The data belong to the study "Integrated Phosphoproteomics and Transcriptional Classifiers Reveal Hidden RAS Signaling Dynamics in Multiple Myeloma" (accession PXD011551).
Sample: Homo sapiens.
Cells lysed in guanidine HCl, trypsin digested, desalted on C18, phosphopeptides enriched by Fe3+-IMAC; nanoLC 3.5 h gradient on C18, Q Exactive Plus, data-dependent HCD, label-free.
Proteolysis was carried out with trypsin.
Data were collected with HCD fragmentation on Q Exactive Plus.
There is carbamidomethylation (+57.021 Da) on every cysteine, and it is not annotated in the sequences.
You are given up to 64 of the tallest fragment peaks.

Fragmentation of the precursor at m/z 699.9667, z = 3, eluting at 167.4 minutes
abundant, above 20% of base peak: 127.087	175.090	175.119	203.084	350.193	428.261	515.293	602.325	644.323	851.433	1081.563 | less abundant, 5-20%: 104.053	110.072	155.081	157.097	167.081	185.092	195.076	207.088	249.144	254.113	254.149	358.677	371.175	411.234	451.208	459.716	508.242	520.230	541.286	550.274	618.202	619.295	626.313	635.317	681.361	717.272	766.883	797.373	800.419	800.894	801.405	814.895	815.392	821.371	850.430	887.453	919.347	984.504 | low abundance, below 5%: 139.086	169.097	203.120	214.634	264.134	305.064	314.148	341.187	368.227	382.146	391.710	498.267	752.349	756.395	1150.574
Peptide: AMVS(ph)PFHS(ph)PPSTPSSPGVR - very high
Mods: phosphorylation on S4 and phosphorylation on S8
Calculated monoisotopic mass: 2096.8792 Da
Intensity explained: 74%
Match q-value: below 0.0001
Organism: Homo sapiens
Precursor neutral mass: 2096.878 Da
Interpreted peaks: 104.053 M immonium, 110.072 H immonium, 127.087 internal PG-CO, 155.081 internal PG, 157.097 internal GV, 167.081 internal PS-H2O, 175.090 a2, 175.119 y1, 185.092 internal PS, 203.084 b2, 214.634 y4++, 249.144 y5-H2O++, 254.149 internal PGV, 305.064 internal HS(ph), 341.187 y7-H2O++, 350.193 y7++, 371.175 b4-H3PO4, 391.710 y8-H2O++, 411.234 y4-NH3, 428.261 y4, 498.267 y5-NH3, 515.293 y5, 541.286 y11++, 602.325 y6, 644.323 y13-H3PO4++, 681.361 y7-H2O, 752.349 b7-H3PO4, 800.419 y8, 887.453 y9, 919.347 b8-H3PO4, 984.504 y10, 1081.563 y11, 1150.574 y12-H3PO4